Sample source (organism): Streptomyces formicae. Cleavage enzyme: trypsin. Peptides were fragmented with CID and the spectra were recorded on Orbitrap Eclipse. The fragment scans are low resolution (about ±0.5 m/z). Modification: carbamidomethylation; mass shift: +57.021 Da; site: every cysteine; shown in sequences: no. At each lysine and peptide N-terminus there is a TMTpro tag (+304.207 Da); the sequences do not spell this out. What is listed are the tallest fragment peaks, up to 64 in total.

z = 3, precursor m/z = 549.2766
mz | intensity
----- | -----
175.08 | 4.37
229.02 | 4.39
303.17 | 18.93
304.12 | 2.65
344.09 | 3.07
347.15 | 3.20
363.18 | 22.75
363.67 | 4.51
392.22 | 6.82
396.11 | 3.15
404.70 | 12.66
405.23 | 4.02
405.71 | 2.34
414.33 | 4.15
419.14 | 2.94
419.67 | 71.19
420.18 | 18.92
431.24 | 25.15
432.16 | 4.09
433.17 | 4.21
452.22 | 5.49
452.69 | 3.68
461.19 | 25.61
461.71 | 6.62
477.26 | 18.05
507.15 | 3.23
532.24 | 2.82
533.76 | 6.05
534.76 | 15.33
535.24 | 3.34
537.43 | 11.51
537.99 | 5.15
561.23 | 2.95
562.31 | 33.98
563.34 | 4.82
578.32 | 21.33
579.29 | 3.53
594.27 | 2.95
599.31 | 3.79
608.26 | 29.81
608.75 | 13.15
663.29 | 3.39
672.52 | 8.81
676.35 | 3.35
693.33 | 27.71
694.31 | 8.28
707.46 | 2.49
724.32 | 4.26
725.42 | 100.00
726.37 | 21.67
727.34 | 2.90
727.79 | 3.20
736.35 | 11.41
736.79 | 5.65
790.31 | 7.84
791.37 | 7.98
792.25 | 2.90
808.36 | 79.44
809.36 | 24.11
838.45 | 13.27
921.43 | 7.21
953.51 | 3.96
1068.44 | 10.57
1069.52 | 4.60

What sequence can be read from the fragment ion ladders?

A neutral mass of 1644.808 Da follows from the precursor at m/z 549.2766 with charge 3+.

y ions: C-terminus first, starting mass water plus a proton (19.018):
y1 175.08: +156.06 = R
y2 303.17: +128.09 = Q
y3 431.24: +128.07 = Q
y4 578.32: +147.08 = F
y5 693.33: +115.01 = D
y6 808.36: +115.03 = D
y7 921.43: +113.07 = L/I
From the last y ion to the whole peptide (MH+): 724.39 = a gap, left open

b series read N-terminus first; origin at a proton (1.007):
b 433.17: +432.16 = a gap consistent with Q, or A + G, after taking off the terminal +304.21
b 562.31: +129.14 = E
b 725.42: +163.11 = Y
b 838.45: +113.03 = L/I
b 953.51: +115.06 = D
b 1068.44: +114.93 = D

The steps fix [432.16 Da]EYLDDFQQR, where a mass stands for residues that they leave open. L is written for L/I.

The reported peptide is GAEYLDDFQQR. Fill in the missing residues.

432.16 = [+304.2071]-GA (calculated 432.266)
Peptide mass: 1644.807 Da (calculated).

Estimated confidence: 99%
Marked peaks: y1 175.08 | y2 303.17 | y3 431.24 | y4 578.32 | y5 693.33 | y5^2 347.15 | y6 808.36 | y6^2 404.70 | y7 921.43 | y7^2 461.19 | b2 433.17 | b3 562.31 | b4 725.42 | b4^2 363.18 | b5 838.45 | b5^2 419.67 | b6 953.51 | b6^2 477.26 | b7 1068.44 | b7^2 534.76 | b8^2 608.26 | b9^2 672.52 | b10^2 736.35 | y5-NH3 676.35 | y6-H2O 790.31 | y6-NH3 791.37 | b4-H2O 707.46 | b9-H2O^2 663.29 | y3+i 432.16 | b3+i 563.34 | y4+i 579.29 | y5+i 694.31 | b4+i 726.37 | y6-NH3+i 792.25 | y6+i 809.36 | b7+i 1069.52